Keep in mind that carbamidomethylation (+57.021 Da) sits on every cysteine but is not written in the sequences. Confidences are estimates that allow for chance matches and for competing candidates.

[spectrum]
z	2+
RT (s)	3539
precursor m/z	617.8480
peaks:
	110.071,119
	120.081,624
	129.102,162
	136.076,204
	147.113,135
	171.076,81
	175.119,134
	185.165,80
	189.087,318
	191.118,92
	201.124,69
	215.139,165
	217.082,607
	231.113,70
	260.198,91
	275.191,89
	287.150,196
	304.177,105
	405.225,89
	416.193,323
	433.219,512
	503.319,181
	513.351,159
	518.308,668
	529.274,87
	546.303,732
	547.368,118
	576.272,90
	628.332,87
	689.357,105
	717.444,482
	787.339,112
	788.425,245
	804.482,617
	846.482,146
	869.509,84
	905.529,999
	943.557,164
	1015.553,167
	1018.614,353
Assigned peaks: 147.113 = y1, 260.198 = y2, 503.319 = y5, 717.444 = y7, 804.482 = y8, 905.529 = y9, 1018.614 = y10, 217.082 = b2, 129.102 = y1-H2O, 189.087 = a2
Peptide: SEITSTISGVIK
Certainty: 99%
Modifications: none
Calculated mass: 1233.6816 Da
Matched intensity: 40%
Backbone bonds with an ion: 7 of 11
Measured neutral mass: 1233.681 Da

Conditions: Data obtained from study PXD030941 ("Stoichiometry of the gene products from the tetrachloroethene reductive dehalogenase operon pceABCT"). Protein cleavage by trypsin. The instrument in this experiment was Orbitrap Exploris 480.